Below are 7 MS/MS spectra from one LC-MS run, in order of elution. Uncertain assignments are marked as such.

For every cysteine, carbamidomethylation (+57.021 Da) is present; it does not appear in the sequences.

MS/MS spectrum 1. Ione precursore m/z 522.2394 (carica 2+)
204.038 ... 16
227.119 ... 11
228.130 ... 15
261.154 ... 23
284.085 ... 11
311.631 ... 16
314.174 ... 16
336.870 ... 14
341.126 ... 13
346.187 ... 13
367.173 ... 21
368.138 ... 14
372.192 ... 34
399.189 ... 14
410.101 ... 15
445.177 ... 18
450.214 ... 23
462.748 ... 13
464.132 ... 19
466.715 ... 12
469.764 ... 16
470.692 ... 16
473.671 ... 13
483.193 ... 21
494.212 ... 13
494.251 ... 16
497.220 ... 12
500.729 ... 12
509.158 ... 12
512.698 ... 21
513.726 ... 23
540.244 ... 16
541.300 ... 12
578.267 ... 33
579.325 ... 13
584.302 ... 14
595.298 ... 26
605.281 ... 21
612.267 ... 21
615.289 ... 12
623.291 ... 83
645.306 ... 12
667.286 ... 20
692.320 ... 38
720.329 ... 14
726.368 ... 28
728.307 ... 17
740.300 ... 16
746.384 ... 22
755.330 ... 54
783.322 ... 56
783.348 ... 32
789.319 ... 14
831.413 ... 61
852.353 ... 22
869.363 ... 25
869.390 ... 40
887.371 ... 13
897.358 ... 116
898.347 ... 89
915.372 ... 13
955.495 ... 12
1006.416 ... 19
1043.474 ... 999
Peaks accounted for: y2 261.154 | precursor-NH3²⁺ 513.726 | a5 595.298 | b5-H2O 605.281 | b5 623.291 | a6 755.330 | b6 783.322 | y7-H2O 869.363 | y7 887.371 | b7 897.358 | precursor 1043.474
ID: RAYMTCNK
Certainty: 0.55
Not ruled out: none close

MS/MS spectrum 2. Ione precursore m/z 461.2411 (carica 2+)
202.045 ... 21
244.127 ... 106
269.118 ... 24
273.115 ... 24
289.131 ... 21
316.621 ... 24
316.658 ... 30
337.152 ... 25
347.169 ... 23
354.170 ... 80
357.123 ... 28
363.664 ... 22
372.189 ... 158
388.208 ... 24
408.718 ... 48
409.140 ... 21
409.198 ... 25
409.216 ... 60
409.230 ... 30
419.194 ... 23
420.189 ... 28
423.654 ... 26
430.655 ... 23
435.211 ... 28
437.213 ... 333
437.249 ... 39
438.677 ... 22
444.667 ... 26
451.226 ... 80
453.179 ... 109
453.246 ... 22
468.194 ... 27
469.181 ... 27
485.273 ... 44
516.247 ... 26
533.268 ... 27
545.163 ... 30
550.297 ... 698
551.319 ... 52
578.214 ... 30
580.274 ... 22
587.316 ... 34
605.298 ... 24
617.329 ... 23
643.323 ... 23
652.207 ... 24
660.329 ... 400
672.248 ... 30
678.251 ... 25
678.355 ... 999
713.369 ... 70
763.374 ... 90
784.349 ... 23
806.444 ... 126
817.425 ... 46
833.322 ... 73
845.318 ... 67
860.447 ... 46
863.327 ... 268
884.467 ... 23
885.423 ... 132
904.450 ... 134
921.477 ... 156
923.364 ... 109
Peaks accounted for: b2 244.127 | y2-NH3 273.115 | b3-H2O 354.170 | b3 372.189 | y3-NH3 420.189 | y3 437.213 | b4 485.273 | y4-NH3 533.268 | y4 550.297 | y5 678.355 | y6 806.444 | precursor 921.477
ID: DKQIFDR
Certainty: 0.90
Not ruled out: none close

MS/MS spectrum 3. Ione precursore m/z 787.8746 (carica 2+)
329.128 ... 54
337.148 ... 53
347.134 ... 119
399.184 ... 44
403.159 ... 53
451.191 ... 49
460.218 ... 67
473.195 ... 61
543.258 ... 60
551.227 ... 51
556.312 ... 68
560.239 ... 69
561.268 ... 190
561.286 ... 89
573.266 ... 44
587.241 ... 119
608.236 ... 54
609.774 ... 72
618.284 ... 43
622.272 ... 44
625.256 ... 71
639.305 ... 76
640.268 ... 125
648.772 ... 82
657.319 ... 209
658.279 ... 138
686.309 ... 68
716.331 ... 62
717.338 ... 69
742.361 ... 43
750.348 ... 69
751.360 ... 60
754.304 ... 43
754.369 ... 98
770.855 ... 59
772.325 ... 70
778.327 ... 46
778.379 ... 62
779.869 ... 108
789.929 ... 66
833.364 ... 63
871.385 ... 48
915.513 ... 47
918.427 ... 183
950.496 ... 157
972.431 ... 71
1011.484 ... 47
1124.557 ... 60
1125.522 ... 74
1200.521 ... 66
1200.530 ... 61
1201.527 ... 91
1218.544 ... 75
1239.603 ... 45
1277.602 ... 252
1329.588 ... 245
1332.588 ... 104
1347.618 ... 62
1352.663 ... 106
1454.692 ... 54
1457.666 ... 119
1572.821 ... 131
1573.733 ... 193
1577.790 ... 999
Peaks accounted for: y3 337.148 | internal-SSNN 403.159 | y4 451.191 | y6-NH3 608.236 | y6 625.256 | b6-H2O 639.305 | b6 657.319 | b14²⁺ 750.348 | b7 754.369 | y9 918.427 | b9 950.496 | b11 1124.557 | y13-H2O 1329.588 | y13 1347.618 | b13 1352.663
ID: NIADKDPPVSSNNFG
Certainty: 0.99
Not ruled out: none close

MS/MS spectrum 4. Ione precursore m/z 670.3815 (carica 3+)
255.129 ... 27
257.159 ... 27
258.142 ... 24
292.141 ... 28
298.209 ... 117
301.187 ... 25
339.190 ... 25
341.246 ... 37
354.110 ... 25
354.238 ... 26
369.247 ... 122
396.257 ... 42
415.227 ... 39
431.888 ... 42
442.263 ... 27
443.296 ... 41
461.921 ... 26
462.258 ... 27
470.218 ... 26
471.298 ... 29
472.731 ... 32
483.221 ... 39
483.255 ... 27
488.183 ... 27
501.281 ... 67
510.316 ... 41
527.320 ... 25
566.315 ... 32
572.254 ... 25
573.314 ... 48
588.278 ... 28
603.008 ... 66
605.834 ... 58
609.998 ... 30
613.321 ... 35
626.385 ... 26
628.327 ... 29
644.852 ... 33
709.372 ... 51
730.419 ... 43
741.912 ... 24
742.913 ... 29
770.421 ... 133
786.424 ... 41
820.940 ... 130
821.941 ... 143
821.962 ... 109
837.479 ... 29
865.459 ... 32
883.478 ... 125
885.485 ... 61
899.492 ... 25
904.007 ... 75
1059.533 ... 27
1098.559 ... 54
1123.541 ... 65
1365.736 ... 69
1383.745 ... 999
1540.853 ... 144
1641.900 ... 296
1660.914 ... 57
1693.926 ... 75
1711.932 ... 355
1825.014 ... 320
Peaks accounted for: internal-AGK 257.159 | internal-TGV 258.142 | internal-PGH 292.141 | b3 298.209 | b4 369.247 | internal-PFAGK 501.281 | b6 527.320 | b7 626.385 | y14²⁺ 741.912 | y15²⁺ 770.421 | y7 786.424 | y16²⁺ 820.940 | y8 883.478 | y18-H2O²⁺ 904.007 | y13 1383.745 | y17-H2O 1693.926 | y17 1711.932 | y18 1825.014
ID: AILATGVPFAGKPGHGQFLK
Certainty: 0.90
Not ruled out: none close

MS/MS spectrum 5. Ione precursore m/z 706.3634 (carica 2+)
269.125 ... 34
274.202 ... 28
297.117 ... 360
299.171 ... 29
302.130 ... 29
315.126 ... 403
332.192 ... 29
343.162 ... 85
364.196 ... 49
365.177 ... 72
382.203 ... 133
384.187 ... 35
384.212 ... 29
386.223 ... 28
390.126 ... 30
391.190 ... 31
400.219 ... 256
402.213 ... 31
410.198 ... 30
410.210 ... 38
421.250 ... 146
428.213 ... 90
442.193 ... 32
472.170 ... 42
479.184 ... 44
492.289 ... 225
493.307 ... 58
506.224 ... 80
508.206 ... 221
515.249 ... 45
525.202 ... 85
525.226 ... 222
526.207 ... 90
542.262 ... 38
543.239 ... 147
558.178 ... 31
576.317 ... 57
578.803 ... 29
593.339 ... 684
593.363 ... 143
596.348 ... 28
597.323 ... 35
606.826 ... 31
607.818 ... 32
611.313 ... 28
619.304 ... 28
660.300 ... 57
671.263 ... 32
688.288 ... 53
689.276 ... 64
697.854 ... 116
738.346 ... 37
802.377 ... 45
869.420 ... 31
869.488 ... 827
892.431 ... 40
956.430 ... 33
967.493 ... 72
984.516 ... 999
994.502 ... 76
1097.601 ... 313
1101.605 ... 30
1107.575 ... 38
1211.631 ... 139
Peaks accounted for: b3-H2O 297.117 | internal-ANI 299.171 | b3 315.126 | internal-NID 343.162 | a4 400.219 | b4-H2O 410.198 | y3 421.250 | b4 428.213 | y4 492.289 | internal-NIDY 506.224 | b5-H2O 525.226 | b5-NH3 526.207 | b5 543.239 | y5-NH3 576.317 | y5 593.339 | y10-H2O²⁺ 597.323 | b6-H2O 688.288 | b6-NH3 689.276 | precursor-NH3²⁺ 697.854 | b7-NH3 802.377 | y7 869.488 | y8-NH3 967.493 | y8 984.516 | y9 1097.601 | y10 1211.631
ID: Q(deam)ANIDYLTAFVR
Certainty: 0.95
Not ruled out: none close

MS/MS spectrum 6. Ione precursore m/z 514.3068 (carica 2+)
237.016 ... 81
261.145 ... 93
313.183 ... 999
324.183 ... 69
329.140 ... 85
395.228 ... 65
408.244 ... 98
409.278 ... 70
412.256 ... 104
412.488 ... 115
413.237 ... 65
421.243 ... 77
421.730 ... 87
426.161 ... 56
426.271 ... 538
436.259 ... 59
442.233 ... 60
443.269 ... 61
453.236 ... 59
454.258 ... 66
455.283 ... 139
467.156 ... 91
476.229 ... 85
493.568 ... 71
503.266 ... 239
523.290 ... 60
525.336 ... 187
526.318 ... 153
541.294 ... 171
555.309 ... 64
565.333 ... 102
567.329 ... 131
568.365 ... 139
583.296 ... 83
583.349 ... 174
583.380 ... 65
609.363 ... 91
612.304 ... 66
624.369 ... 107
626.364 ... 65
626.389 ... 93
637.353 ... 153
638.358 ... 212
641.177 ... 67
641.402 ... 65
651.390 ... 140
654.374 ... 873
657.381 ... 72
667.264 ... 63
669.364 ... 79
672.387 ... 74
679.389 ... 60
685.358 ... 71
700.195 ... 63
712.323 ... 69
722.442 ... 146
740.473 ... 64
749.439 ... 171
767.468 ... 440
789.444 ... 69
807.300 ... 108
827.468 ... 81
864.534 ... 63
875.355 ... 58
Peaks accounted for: y2 261.145 | b3 313.183 | internal-AELV 413.237 | b4 442.233 | y4-H2O 455.283 | b5 555.309 | y5-H2O 568.365 | a6 626.389 | b6-NH3 637.353 | b6 654.374 | b7 767.468
ID: QLAELVLEL
Certainty: 0.85
Not ruled out: none close

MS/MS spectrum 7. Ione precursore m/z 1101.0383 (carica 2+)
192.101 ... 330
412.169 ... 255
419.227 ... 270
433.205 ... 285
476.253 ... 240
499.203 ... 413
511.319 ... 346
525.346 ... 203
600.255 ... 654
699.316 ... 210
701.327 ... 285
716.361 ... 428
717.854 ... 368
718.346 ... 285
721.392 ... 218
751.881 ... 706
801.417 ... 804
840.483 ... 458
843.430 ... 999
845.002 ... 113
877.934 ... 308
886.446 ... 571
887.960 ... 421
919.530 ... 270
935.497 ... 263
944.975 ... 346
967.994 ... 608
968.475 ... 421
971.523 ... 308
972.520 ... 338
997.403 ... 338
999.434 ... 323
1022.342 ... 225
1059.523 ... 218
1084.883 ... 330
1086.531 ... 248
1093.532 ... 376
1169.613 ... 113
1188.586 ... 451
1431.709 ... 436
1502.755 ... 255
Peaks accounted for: y3 412.169 | internal-FAVT 419.227 | y4 499.203 | b6 511.319 | y5 600.255 | y6 699.316 | b9 840.483 | b10 971.523 | b10 iso1 972.520 | b11 1086.531 | b14 1431.709 | b15 1502.755
ID: VGLLGALDTMDTPFAVTSYTE
Certainty: 0.90
Not ruled out: none close

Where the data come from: The sample was taken from Caulobacter vibrioides NA1000. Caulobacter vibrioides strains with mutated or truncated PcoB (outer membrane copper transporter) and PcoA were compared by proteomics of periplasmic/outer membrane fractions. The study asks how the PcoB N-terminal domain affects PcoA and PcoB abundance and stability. Experimental condition: strain: NA1000; medium: PYE. The sample was digested using trypsin. Spectra were acquired on timsTOF Pro.